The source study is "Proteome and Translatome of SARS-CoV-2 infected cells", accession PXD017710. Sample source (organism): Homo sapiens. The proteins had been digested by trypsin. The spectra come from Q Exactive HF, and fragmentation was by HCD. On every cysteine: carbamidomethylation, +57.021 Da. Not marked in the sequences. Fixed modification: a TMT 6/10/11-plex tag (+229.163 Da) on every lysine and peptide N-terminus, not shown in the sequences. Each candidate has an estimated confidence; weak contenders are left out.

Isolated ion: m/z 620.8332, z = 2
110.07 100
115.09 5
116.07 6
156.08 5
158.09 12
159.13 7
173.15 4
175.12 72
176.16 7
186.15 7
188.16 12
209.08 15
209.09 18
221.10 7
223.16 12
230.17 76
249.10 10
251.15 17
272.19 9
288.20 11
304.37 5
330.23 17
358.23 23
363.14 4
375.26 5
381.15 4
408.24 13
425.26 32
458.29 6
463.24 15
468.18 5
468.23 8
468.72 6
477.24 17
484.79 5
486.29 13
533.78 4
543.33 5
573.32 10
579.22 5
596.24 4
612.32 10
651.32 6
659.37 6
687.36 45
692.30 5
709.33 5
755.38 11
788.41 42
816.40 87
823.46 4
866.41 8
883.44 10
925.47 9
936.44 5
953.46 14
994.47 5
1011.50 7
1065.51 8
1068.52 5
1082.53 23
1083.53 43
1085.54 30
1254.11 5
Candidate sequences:
  QQSNEHLR	very strong
Theoretical neutral mass: 1239.6523 Da
Precursor mass error: -0.4 ppm
Explained intensity: 71%
Backbone bonds with an ion: 7 of 7
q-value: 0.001
From protein: Alpha-actinin-4 (ACTN4, O43707)
Neutral mass: 1239.652 Da
Labelled peaks:
110.07 100 imm H
115.09 5 n/a
116.07 6 n/a
156.08 5 n/a
158.09 12 y(1)-NH3
159.13 7 n/a
173.15 4 n/a
175.12 72 y(1)
176.16 7 n/a
186.15 7 n/a
188.16 12 n/a
209.08 15 n/a
209.09 18 n/a
221.10 7 n/a
223.16 12 internal-HL-CO
230.17 76 intact tag
249.10 10 n/a
251.15 17 internal-HL
272.19 9 n/a
288.20 11 y(2)
304.37 5 n/a
330.23 17 a(1)
358.23 23 b(1)
363.14 4 internal-NEH-H2O
375.26 5 n/a
381.15 4 internal-NEH
408.24 13 y(3)-NH3
425.26 32 y(3)
458.29 6 a(2)
463.24 15 n/a
468.18 5 internal-SNEH
468.23 8 b(6)-H2O(2+)
468.72 6 b(6)-NH3(2+)
477.24 17 b(6)(2+)
484.79 5 n/a
486.29 13 b(2)
533.78 4 b(7)(2+)
543.33 5 n/a
573.32 10 b(3)
579.22 5 n/a
596.24 4 n/a
612.32 10 precursor-NH3(2+)
651.32 6 y(5)-NH3
659.37 6 a(4)
687.36 45 b(4)
692.30 5 n/a
709.33 5 n/a
755.38 11 y(6)
788.41 42 a(5)
816.40 87 b(5)
823.46 4 n/a
866.41 8 y(7)-NH3
883.44 10 y(7)
925.47 9 a(6)
936.44 5 b(6)-NH3
953.46 14 b(6)
994.47 5 n/a
1011.50 7 n/a
1065.51 8 n/a
1068.52 5 n/a
1082.53 23 n/a
1083.53 43 n/a
1085.54 30 n/a
1254.11 5 n/a